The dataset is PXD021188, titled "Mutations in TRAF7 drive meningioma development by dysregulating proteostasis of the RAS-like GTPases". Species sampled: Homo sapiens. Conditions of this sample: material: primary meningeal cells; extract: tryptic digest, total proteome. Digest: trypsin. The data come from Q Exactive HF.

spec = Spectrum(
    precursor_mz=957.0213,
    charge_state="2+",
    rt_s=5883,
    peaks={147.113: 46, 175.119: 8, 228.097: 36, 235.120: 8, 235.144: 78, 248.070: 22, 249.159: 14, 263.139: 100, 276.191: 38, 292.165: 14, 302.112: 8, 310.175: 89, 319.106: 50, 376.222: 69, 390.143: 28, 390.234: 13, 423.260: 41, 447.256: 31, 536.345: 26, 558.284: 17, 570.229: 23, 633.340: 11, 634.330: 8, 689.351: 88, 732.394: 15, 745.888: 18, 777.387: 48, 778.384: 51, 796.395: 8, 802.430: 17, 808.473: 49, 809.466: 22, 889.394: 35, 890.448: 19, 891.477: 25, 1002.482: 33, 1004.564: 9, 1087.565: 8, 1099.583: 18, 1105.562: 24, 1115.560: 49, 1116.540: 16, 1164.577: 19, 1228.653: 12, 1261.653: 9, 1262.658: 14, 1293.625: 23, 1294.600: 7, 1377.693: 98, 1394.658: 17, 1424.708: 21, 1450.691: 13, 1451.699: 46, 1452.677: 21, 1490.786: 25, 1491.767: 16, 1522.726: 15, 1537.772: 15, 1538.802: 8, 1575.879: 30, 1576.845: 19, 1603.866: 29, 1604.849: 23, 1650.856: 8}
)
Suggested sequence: VYLLYRPGHYDILYK
How sure: confident
Modifications: none | Molecular formula: C94H137N21O22 | Precursor mass error: +1.7 ppm | From protein: Ubiquitin thioesterase OTUB1 (OTUB1, Q96FW1) | Position in protein: 257-271 | Residues whose order the peaks leave open: V1-Y2, P7-H9
Matched peaks:
b2 263.139
b11 1377.693
y2 310.175
b11++ 689.351
a2 235.144
b3 376.222
b6 808.473
y1 147.113
y3 423.260
b13 1603.866
y4 536.345
b12 1490.786
y9 1105.562
internal PGHYD 570.229
y11 1424.708
b12++ 745.888
b9 1099.583
b13++ 802.430
b10 1262.658
y2-H2O 292.165
y10 1261.653
y9-H2O 1087.565